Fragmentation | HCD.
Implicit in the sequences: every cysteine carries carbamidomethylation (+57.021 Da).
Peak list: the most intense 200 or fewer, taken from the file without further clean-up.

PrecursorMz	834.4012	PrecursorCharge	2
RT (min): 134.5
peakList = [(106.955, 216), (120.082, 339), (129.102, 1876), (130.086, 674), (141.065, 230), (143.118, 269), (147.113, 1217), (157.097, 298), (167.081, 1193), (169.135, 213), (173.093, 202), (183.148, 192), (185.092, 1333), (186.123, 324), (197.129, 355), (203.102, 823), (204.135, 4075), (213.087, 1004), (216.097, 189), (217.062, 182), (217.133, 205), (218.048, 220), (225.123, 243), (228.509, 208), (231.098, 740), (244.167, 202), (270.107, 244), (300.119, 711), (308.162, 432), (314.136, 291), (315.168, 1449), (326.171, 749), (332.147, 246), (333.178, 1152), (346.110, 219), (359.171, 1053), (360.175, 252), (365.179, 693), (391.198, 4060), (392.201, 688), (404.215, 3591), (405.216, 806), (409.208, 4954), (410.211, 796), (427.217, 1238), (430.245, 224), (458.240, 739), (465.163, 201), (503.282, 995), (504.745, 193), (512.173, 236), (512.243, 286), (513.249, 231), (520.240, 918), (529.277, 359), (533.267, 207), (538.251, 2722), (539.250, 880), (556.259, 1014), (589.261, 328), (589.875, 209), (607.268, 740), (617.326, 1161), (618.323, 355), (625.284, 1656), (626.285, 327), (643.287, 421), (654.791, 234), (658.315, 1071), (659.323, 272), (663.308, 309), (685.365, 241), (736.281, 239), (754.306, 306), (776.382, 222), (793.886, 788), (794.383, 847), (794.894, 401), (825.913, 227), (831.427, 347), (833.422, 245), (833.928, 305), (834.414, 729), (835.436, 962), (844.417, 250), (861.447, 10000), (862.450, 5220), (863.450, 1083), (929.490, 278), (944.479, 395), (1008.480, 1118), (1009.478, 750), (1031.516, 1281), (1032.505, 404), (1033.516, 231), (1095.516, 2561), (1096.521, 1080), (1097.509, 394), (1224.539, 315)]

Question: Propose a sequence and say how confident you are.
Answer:
#1 QLTTESM(+15.99)PFNVAEGK (confidence 99%)

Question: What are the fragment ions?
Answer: 120.082: immonium F, 129.102: y1-H2O, 130.086: y1-NH3, 147.113: y1, 185.092: int(TT-H2O), 186.123: y2-H2O, 203.102: int(TT), 204.135: y2, 213.087: int(TE-H2O), 225.123: b2-NH3, 231.098: int(TE), 314.136: int(TTE-H2O), 315.168: y3-H2O, 326.171: b3-NH3, 332.147: int(TTE), 333.178: y3, 359.171: int(PFN), 360.175: int(PFN) 13C, 404.215: y4, 405.216: y4 13C, 427.217: b4-NH3, 458.240: int(PFNV), 465.163: int(TESM(+15.99)), 503.282: y5, 504.745: y9^2, 529.277: int(PFNVA), 556.259: b5-NH3, 617.326: y6, 618.323: y6 13C, 654.791: y12-NH3^2, 663.308: y12^2, 844.417: y8-NH3, 861.447: y8, 862.450: y8 13C, 863.450: y8 13C2, 944.479: y9-CH4SO, 1008.480: y9, 1009.478: y9 13C, 1031.516: y10-CH4SO, 1095.516: y10, 1096.521: y10 13C